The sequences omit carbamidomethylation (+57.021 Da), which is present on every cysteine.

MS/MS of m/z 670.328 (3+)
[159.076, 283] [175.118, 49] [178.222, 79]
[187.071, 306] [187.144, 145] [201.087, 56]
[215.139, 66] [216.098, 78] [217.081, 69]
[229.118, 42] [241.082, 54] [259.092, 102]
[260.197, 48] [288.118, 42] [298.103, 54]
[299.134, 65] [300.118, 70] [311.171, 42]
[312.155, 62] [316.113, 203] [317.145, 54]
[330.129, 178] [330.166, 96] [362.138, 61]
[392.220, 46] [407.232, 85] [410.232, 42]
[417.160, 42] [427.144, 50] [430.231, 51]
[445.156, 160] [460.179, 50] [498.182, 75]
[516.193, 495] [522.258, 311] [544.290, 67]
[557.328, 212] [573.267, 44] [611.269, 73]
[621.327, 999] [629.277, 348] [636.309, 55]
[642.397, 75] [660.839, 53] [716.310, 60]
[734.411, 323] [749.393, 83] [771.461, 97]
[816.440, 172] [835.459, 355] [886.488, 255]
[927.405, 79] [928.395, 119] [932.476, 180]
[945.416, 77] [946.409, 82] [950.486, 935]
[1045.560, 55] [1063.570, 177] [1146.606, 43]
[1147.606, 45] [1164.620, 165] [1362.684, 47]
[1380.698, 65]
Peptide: DAEEAISQTIDTIVDM(ox)IK via the M+1 peak
Certainty: 75%
Could also be: DAEEAISQ(deam)TIDTIVDM(ox)IK (15%)
Measured neutral mass: 2007.962 Da (M+1 peak)
Fragment ions, taking the likeliest candidate: 159.076: a2, 187.071: b2, 187.144: int TI-CO, 201.087: int AE, 215.139: int TI, 216.098: int SQ, 217.081: int DT, 229.118: int ID, 241.082: int EE-H2O, 259.092: int EE, 260.197: y2, 288.118: a3, 298.103: b3-H2O, 299.134: int SQT-H2O, 312.155: int TID-H2O, 316.113: b3, 317.145: int SQT, 330.129: int AEE, 330.166: int TID, 362.138: int VDM(ox), 407.232: y3, 417.160: a4, 427.144: b4-H2O, 430.231: int ISQT, 445.156: b4, 498.182: b5-H2O, 516.193: b5, 522.258: y4, 557.328: y5-CH4SO, 611.269: b6-H2O, 621.327: y5, 629.277: b6, 716.310: b7, 734.411: y6, 771.461: y7-CH4SO, 835.459: y7, 886.488: y8-CH4SO, 927.405: b9-H2O, 928.395: b9-NH3, 932.476: y8-H2O, 945.416: b9, 950.486: y8, 1045.560: y9-H2O, 1063.570: y9, 1146.606: y10-H2O, 1147.606: y10-H2O isotope, 1164.620: y10, 1362.684: y12-NH3

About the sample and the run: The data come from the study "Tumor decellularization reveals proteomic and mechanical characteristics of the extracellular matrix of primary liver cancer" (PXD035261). In terms of species, the sample is from Homo sapiens. Decellularized ECM scaffolds homogenized, reduced (DTT), alkylated (CAA), deglycosylated (PNGase F), trypsin digested in SDC, C18 stage-tip desalted; nanoLC-MS/MS on ReproSil C18, 90 min gradient, Orbitrap Fusion Lumos, positive mode, DDA with HCD. Enzymatic digestion was performed using trypsin. Instrument: Orbitrap Fusion Lumos; fragmentation: HCD.